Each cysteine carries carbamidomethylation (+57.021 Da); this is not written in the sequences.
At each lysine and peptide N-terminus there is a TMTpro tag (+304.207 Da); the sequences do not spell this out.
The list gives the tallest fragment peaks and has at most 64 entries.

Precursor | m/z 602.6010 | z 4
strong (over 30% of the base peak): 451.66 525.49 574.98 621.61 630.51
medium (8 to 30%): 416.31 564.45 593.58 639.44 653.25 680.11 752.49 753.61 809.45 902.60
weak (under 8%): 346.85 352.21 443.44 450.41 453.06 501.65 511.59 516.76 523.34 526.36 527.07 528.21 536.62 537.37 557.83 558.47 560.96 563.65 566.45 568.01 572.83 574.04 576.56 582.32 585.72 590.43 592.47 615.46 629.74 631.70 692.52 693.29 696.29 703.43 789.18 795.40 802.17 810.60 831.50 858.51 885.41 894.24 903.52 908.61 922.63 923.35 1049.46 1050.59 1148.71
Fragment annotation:
m/z 564.45: y(2) +LK
m/z 621.61: y(3) +G
m/z 692.52: y(4) +A
m/z 346.85: y(4)++
m/z 630.51: y(11)++
m/z 680.11: y(12)++ +V
m/z 753.61: y(13)++ +F
m/z 789.18: y(14)++ +A
m/z 590.43: b(3) +IGD
m/z 703.43: b(4) +L
m/z 831.50: b(5) +Q
m/z 416.31: b(5)++
m/z 902.60: b(6) +A
m/z 525.49: b(7)++ +F
m/z 1148.71: b(8) +V
m/z 574.98: b(8)++
m/z 802.17: b(14)++
m/z 858.51: b(15)++ +I
m/z 894.24: b(16)++ +A
m/z 922.63: b(17)++ +G
m/z 903.52: b(6) isotope
Matches:
  IGDLQAFVGPDAGGIAGLK [very strong, 99%]
Mods: only the fixed ones
Chemical formula: C97[13C]14H181N23[15N]4O31
Theoretical neutral mass: 2406.3768 Da
Precursor mass error: -0.8 ppm
Share of listed intensity explained: 58%
Measured neutral mass: 2406.375 Da
Order taken from the database: I1-D3, G9-G14, L18-K19

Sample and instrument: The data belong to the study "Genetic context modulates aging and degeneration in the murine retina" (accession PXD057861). Sampled organism(s): Mus musculus. Proteolysis: trypsin. Instrument and fragmentation method: Orbitrap Eclipse, CID. Fragment m/z values are accurate only to about 0.5.